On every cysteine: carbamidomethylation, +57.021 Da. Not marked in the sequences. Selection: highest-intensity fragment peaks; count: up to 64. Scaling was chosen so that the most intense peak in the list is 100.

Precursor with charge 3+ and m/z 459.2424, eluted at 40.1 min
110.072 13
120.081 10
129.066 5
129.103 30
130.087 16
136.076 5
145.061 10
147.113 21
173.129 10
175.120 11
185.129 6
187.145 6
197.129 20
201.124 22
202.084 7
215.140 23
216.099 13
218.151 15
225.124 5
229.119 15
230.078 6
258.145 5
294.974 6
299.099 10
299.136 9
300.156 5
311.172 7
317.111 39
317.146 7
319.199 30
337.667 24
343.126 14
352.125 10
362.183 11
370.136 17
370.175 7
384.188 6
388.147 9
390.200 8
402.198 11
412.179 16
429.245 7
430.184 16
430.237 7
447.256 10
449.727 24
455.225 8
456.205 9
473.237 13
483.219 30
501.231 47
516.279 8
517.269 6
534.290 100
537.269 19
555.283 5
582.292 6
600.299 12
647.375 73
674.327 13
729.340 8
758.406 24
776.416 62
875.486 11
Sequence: SGGDLAVEISQTAK
Confidence: 0.99
Calculated monoisotopic mass: 1374.6991 Da | Matched intensity: 65% | Backbone bonds with an ion: 11 of 13 | Protein: Flavin-containing monooxygenase 5 (FMO5, P49326) | Residues: 196-209 | Taxon: Homo sapiens
Assignments: y1-H2O 129.103, y1-NH3 130.087, b2 145.061, y1 147.113, int LA 185.129, y2-NH3 201.124, b3 202.084, int SQ 216.099, y2 218.151, int DL 229.119, int GGD 230.078, b4-H2O 299.099, int SQT-H2O 299.136, int DLA 300.156, b4 317.111, int SQT 317.146, y3 319.199, y4-H2O 429.245, y4 447.256, a6 473.237, b6-H2O 483.219, b6 501.231, y5-H2O 516.279, y5-NH3 517.269, y5 534.290, b7-H2O 582.292, b7 600.299, y6 647.375, b8 729.340, y7-H2O 758.406, y7 776.416, y8 875.486

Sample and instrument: organism=Homo sapiens. The technique used to fragment the peptides was HCD.